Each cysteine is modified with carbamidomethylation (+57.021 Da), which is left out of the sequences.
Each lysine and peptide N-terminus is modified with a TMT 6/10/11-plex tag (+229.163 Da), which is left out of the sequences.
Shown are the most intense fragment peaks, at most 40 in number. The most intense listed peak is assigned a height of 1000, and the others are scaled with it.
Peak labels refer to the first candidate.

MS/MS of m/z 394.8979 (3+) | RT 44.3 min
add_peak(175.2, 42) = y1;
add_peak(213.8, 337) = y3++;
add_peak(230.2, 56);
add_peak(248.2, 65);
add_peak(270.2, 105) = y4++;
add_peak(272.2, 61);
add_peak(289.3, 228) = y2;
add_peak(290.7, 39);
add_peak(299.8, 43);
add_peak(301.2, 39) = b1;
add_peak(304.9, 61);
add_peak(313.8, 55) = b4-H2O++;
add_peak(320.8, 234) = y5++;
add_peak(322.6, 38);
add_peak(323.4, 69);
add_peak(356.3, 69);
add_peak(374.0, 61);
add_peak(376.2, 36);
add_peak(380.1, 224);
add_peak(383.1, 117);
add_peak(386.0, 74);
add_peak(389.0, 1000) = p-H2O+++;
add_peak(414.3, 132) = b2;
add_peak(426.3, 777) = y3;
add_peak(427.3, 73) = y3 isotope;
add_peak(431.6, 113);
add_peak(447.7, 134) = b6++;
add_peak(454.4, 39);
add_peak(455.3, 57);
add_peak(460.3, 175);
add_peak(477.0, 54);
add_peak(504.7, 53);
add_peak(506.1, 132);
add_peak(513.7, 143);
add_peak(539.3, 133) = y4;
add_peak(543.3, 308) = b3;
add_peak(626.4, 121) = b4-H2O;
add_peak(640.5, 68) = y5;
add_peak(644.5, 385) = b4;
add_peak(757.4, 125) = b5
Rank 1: ALETLHNR (99%)
Formula: C48[13C]4H88N15[15N]O15 | Calculated mass: 1181.6720 Da | Error: -0.1 ppm | Observed mass: 1181.672 Da | Residues the ladder does not order: none

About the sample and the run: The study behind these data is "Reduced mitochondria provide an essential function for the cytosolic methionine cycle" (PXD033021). The analysed material came from Paratrimastix pyriformis. Sample details: material: cells; tmt channels: differential centrifugation subcellular fractions (LOPIT). The digesting enzyme was trypsin. Spectra were recorded on Orbitrap Fusion using CID fragmentation. Fragments were measured at unit resolution, so match them within 0.5 m/z.